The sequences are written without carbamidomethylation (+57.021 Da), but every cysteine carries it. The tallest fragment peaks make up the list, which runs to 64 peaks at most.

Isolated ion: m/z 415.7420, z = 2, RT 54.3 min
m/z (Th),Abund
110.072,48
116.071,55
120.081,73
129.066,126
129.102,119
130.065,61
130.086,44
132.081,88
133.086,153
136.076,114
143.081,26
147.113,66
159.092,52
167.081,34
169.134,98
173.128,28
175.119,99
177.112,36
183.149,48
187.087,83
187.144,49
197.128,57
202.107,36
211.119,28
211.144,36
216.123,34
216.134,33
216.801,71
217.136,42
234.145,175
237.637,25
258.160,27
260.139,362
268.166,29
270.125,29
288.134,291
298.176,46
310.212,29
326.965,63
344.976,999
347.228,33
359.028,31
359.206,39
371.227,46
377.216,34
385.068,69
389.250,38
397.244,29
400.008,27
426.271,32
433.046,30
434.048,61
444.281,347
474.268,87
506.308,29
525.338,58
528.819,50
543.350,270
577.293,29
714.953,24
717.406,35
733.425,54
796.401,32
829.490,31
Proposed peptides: {"TWVPLSK": "99%"}
Molecular formula: C40H63N9O10
Matched intensity: 38%
Backbone bonds with an ion: 5 of 6
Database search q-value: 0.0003
Source protein: Uncharacterized protein (A0A0F7SL62)
Organism: Phaffia rhodozyma
Residues the ladder does not order: T1-W2
Peak labels: 260.139: a2 | 444.281: y4 | 288.134: b2 | 543.350: y5 | 234.145: y2 | 129.102: y1-H2O | 147.113: y1 | 525.338: y5-H2O | 159.092: immonium W | 298.176: internal PLS | 130.086: y1-NH3 | 359.206: a3 | 216.134: y2-H2O | 347.228: y3 | 426.271: y4-H2O | 397.244: internal VPLS | 270.125: b2-H2O | 310.212: internal VPL

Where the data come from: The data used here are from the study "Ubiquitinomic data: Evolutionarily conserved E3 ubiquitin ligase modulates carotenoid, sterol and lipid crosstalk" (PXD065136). The sample derives from Phaffia rhodozyma. Sample conditions: strain: CBS 6938; genotype: wild type; material: cells; time: 12 h culture; extract: K-ε-GG ubiquitin remnant peptide enrichment. Digestion: trypsin. The spectra come from Q Exactive HF-X, and fragmentation was by HCD.